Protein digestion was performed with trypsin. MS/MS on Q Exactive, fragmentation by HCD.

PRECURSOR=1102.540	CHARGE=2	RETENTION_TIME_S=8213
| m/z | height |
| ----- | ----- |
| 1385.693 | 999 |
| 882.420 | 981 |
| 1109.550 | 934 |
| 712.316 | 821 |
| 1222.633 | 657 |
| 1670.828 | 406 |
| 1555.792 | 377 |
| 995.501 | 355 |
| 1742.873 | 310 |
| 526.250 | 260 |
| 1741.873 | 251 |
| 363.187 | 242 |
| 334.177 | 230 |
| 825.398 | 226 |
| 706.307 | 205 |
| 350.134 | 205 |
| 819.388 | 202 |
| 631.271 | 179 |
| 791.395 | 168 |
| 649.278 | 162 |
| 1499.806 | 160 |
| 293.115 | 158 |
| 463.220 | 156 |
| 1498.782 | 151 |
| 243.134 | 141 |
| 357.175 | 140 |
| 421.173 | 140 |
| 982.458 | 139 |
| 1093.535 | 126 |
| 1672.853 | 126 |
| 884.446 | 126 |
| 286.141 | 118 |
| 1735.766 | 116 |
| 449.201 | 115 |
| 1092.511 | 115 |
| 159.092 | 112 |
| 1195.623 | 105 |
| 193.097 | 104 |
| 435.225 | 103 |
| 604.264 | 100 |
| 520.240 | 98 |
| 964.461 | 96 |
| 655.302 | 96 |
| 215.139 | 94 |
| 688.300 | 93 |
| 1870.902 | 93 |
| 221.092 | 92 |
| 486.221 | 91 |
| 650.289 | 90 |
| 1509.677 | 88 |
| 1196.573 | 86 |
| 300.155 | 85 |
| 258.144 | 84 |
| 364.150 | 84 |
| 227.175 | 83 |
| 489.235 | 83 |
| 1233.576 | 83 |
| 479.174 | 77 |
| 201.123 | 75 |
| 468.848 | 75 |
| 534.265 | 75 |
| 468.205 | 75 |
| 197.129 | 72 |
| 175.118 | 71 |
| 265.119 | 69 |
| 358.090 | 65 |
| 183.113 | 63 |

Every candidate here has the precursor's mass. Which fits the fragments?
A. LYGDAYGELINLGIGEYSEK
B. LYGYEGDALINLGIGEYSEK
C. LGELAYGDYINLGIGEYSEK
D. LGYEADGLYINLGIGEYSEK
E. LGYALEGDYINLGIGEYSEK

D
In terms of matched b and y ions, the counts are 15 for A, 13 for B, 13 for C, 22 for D and 14 for E.

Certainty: 0.99
Marked peaks: 1385.693 -> y12 | 882.420 -> y8 | 1109.550 -> y10 | 712.316 -> y6 | 1222.633 -> y11 | 1670.828 -> y15 | 1555.792 -> y14 | 995.501 -> y9 | 1742.873 -> y16 M+1 | 526.250 -> y4 | 1741.873 -> y16 | 363.187 -> y3 | 334.177 -> b3 | 825.398 -> y7 | 706.307 -> b7 | 350.134 -> internal GYE | 819.388 -> b8 | 631.271 -> b6-18 | 791.395 -> a8 | 649.278 -> b6 | 293.115 -> internal YE | 463.220 -> b4 | 1498.782 -> y13 | 357.175 -> internal ADGL | 421.173 -> internal GYEA | 982.458 -> b9 | 1093.535 -> parent-18^2+ | 286.141 -> internal DGL | 449.201 -> internal DGLY | 1092.511 -> y10-17 | 193.097 -> internal GY-28 | 435.225 -> a4 | 655.302 -> y5 | 688.300 -> b7-18 | 1870.902 -> y17 | 221.092 -> internal GY | 300.155 -> internal IGE | 258.144 -> y2-18 | 364.150 -> internal YEA | 479.174 -> internal YEAD | 534.265 -> b5 | 265.119 -> internal YE-28